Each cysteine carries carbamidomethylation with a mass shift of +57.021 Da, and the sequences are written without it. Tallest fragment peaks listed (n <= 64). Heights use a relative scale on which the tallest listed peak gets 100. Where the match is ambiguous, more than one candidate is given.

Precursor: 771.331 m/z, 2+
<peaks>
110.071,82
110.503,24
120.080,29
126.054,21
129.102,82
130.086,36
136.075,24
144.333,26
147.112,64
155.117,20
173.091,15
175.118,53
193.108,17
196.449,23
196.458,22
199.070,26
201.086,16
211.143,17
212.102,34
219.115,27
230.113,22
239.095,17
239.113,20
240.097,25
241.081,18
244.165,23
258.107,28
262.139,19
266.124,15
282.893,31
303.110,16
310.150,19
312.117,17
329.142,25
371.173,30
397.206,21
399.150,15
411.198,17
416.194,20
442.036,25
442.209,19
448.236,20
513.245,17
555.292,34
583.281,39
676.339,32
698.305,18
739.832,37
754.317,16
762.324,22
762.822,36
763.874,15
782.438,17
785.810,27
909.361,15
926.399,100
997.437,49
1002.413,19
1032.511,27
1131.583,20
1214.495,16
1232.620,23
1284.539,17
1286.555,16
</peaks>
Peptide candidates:
- QEASEAPMDSSYAR | 0.99
Calculated mass: 1540.6464 Da
Intensity explained: 29%
From protein: Myocardin related transcription factor B (MRTFB, A0A671V7Y6)
Position in protein: 339-352
Neutral mass: 1540.647 Da
Residues whose order the peaks leave open: Q1-E2, S4-E5, P7-M8, S10-A13
Assigned peaks:
mz,ion
136.08,Y immonium
175.12,y_1
230.11,a_2
240.10,b_2-H2O
241.08,b_2-NH3
258.11,b_2
312.12,b_3-NH3
329.14,b_3
399.15,b_4-NH3
583.28,y_5
698.31,y_6
762.32,p-H2O^2
762.82,p-H2O^2 iso1
926.40,y_8
997.44,y_9
1284.54,y_12
Probably mixed in: ATHTVEVNIETAEK (2+, m/z 771.39): y_1 147.11, b_2 173.09, b_3 310.15, b_4 411.20, y_4 448.24, y_9 1032.51, y_10 1131.58

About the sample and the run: The sample is from Sparus aurata. Sample details: material: skin mucus; treatment: hypoxia. The digest was prepared with trypsin. The instrument used was Q Exactive.